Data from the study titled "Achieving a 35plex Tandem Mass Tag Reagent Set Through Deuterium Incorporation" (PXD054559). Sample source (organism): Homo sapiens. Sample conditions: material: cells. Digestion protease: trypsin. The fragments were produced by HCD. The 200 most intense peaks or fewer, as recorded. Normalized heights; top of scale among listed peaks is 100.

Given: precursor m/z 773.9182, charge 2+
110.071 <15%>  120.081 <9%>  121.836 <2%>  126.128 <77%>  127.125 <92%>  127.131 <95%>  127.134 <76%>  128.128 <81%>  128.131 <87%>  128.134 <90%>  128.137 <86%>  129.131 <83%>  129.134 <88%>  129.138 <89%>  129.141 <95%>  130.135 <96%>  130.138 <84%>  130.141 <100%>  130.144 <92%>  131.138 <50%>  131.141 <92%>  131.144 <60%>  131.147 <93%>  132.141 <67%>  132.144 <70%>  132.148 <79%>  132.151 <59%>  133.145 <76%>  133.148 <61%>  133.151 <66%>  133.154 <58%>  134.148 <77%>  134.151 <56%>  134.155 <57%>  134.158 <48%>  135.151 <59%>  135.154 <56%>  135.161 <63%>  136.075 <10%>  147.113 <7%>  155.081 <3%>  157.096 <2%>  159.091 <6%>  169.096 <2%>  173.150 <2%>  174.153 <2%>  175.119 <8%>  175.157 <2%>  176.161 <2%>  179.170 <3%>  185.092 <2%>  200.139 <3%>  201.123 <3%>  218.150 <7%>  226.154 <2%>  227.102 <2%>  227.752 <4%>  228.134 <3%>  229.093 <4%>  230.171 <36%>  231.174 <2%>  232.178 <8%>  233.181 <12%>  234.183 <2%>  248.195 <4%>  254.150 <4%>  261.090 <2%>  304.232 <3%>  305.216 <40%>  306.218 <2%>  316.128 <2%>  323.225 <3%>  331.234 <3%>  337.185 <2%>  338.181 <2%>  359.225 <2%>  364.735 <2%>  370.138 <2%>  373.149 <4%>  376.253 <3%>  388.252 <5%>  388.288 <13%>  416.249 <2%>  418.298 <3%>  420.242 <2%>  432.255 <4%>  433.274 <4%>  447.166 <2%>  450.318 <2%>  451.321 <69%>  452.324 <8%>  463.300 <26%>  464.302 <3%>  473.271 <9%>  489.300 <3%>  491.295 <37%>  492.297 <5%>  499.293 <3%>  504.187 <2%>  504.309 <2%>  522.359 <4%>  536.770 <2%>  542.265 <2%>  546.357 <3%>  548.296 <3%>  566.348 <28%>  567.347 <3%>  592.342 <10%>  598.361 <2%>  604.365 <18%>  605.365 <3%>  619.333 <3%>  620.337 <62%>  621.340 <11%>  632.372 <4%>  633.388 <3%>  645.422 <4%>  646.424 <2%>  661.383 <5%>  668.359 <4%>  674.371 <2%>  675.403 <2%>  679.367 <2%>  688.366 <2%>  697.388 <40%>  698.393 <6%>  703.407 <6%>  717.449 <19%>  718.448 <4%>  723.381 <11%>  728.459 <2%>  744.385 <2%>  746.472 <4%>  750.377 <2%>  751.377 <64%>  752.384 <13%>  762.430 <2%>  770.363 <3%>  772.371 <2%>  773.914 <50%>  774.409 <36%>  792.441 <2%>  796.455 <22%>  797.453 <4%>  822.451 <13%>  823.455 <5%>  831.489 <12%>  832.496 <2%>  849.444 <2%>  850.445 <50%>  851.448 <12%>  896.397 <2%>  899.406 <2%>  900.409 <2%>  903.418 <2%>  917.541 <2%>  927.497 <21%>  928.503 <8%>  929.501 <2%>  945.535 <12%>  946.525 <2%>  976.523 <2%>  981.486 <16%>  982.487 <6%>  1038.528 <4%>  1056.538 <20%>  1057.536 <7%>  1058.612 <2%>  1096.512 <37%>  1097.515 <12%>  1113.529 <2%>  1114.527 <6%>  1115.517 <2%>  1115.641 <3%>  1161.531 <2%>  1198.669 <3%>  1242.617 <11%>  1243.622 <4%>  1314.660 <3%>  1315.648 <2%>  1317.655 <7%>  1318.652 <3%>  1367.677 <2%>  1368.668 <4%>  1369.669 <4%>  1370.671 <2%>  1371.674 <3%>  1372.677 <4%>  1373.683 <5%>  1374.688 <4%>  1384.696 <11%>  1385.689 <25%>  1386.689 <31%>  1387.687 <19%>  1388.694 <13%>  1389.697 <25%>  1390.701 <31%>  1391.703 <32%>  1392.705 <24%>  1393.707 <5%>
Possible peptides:
1. (tmtpro)-WEMVMDK(tmtpro) 99%
Modified residues: a TMTpro tag on the N-terminus and a TMTpro tag on K7; Calculated monoisotopic mass: 1545.8181 Da; Precursor error: +2.5 ppm; Matched intensity: 83%; Backbone bonds with an ion: 6 of 6; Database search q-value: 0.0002; Protein match: StAR-related lipid transfer protein 7, mitochondrial (STARD7, Q9NQZ5); Organism: Homo sapiens
Annotation:
130.141: reporter ion
130.135: reporter ion
129.141: reporter ion
127.131: reporter ion
131.147: reporter ion
127.125: reporter ion
130.144: reporter ion
131.141: reporter ion
128.134: reporter ion
129.138: reporter ion
129.134: reporter ion
128.131: reporter ion
128.137: reporter ion
130.138: reporter ion
129.131: reporter ion
128.128: reporter ion
132.148: reporter ion
126.128: reporter ion
134.148: reporter ion
133.145: reporter ion
127.134: reporter ion
132.144: reporter ion
451.321: y_1
132.141: reporter ion
133.151: reporter ion
751.377: b_3
135.161: reporter ion
620.337: b_2
133.148: reporter ion
131.144: reporter ion
135.151: reporter ion
132.151: reporter ion
133.154: reporter ion
134.155: reporter ion
134.151: reporter ion
135.154: reporter ion
850.445: b_4
131.138: reporter ion
773.914: precursor++
134.158: reporter ion
305.216: cleaved tag
697.388: y_3
1096.512: b_6
491.295: b_1
774.409: precursor++ iso1
566.348: y_2
463.300: a_1
796.455: y_4
927.497: y_5
1056.538: y_6
981.486: b_5
822.451: a_4
752.384: b_3 iso1
851.448: b_4 iso1
1097.515: b_6 iso1
723.381: a_3
621.340: b_2 iso1
592.342: a_2
928.503: y_5 iso1
452.324: y_1 iso1
1057.536: y_6 iso1
159.091: imm. W
698.393: y_3 iso1
982.487: b_5 iso1
492.297: b_1 iso1
823.455: a_4 iso1
1038.528: y_6-H2O
797.453: y_4 iso1
464.302: a_1 iso1
567.347: y_2 iso1
306.218: cleaved tag iso1
261.090: int. EM
929.501: y_5 iso2